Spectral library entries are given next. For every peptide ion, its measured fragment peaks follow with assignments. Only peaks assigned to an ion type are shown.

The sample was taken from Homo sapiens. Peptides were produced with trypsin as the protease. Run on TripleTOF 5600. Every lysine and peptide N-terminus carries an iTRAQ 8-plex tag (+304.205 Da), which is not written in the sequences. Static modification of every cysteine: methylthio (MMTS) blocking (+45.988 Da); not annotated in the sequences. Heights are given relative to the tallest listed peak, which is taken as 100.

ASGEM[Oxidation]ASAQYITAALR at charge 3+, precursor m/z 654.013
> 136.078 (I=61) <immonium Y>
> 175.122 (I=61) <y1>
> 288.204 (I=38) <y2>
> 376.252 (I=86) <b1>
> 520.309 (I=35) <b3>
> 531.320 (I=100) <y5>
> 644.420 (I=33) <y6>
> 649.334 (I=77) <b4>
> 796.380 (I=31) <b5>
> 918.492 (I=23) <y8-NH3>
> 935.544 (I=38) <y8>
> 1093.601 (I=15) <y10>
> 1153.544 (I=15) <b9>
> 1566.730 (I=15) <y15-H2O>
Conf.: good

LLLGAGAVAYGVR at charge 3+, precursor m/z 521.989
> 136.077 (I=11) <immonium Y>
> 158.093 (I=13) <y1-NH3>
> 175.118 (I=16) <y1>
> 186.087 (I=9) <int(GAG)>
> 257.165 (I=6) <y2-NH3>
> 314.183 (I=9) <y3-NH3>
> 331.209 (I=9) <y3>
> 390.307 (I=15) <a1>
> 418.297 (I=100) <b1>
> 494.270 (I=23) <y4>
> 531.383 (I=49) <b2>
> 565.305 (I=39) <y5>
> 644.459 (I=17) <b3>
> 664.378 (I=30) <y6>
> 701.489 (I=22) <b4>
> 772.521 (I=6) <b5>
> 792.429 (I=17) <y8>
> 829.550 (I=12) <b6>
> 900.567 (I=8) <b7>
> 1033.583 (I=5) <y11>
Conf.: firm